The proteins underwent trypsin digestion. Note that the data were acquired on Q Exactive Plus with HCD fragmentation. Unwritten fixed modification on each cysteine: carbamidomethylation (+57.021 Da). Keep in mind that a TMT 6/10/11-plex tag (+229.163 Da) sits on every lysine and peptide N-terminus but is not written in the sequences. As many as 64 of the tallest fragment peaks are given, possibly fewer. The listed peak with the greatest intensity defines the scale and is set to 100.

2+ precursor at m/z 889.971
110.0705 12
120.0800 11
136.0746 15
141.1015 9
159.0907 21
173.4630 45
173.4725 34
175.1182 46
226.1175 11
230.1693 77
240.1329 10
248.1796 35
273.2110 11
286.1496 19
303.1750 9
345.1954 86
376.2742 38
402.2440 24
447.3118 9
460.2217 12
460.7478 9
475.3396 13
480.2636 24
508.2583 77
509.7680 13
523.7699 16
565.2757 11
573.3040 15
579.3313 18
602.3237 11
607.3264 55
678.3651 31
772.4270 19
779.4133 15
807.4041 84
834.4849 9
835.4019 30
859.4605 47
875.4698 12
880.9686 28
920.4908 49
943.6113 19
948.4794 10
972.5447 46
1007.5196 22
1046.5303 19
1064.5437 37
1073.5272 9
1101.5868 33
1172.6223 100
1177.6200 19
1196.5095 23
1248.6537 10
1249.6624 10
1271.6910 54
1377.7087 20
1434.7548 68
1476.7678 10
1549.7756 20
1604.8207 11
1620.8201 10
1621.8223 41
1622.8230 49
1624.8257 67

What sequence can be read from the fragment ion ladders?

Precursor: m/z 889.971; charge: 2+; neutral mass: 1777.927 Da.

In the y series, reading runs from the C-terminus and begins at water plus a proton (19.018):
y1 175.1182: +156.1004 = R
y2 303.1750: +128.0568 = Q
y3 402.2440: +99.0690 = V
y5 602.3237: +200.0797 = maybe A + E; order not shown
y7 772.4270: +170.1033 = maybe A + V, or G + L/I; order not shown
y8 859.4605: +87.0335 = S
y9 972.5447: +113.0842 = L/I
y10 1101.5868: +129.0421 = E
y11 1172.6223: +71.0355 = A
y12 1271.6910: +99.0687 = V
y13 1434.7548: +163.0638 = Y
Gap between the last y ion and the whole peptide (MH+): 344.18 = D with the terminal +229.16

b ions read from the N-terminal end; the starting point is a proton (1.007):
b1 345.1954: +344.1881 = D with the terminal +229.16
b2 508.2583: +163.0629 = Y
b3 607.3264: +99.0681 = V
b4 678.3651: +71.0387 = A
b5 807.4041: +129.0390 = E
b6 920.4908: +113.0867 = L/I
b7 1007.5196: +87.0288 = S
b8 1064.5437: +57.0241 = G
b9 1177.6200: +113.0763 = L/I
b10 1248.6537: +71.0337 = A
b11 1377.7087: +129.0550 = E
b12 1476.7678: +99.0591 = V
b13 1604.8207: +128.0529 = Q
(MH+ - H2O) less the final b ion: 156.10 = R

So the match is DYVAELSGLAEVQR, and its mass works out to 1777.941 Da. The masses do not tell L from I, so that choice is not read from the ladders.

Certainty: 99%
Peaks accounted for: imm(Y) 136.0746, y1 175.1182, cleaved tag 230.1693, y2-NH3 286.1496, y2 303.1750, b1 345.1954, y3 402.2440, a2 480.2636, b2 508.2583, a3 579.3313, y5 602.3237, b3 607.3264, b4 678.3651, y7 772.4270, a5 779.4133, b5 807.4041, y8 859.4605, precursor-H2O++ 880.9686, b6 920.4908, y9 972.5447, b7 1007.5196, b8-H2O 1046.5303, b8 1064.5437, y10 1101.5868, y11 1172.6223, b9 1177.6200, b10 1248.6537, b10 M+1 1249.6624, y12 1271.6910, b11 1377.7087, y13 1434.7548, b12 1476.7678, b13 1604.8207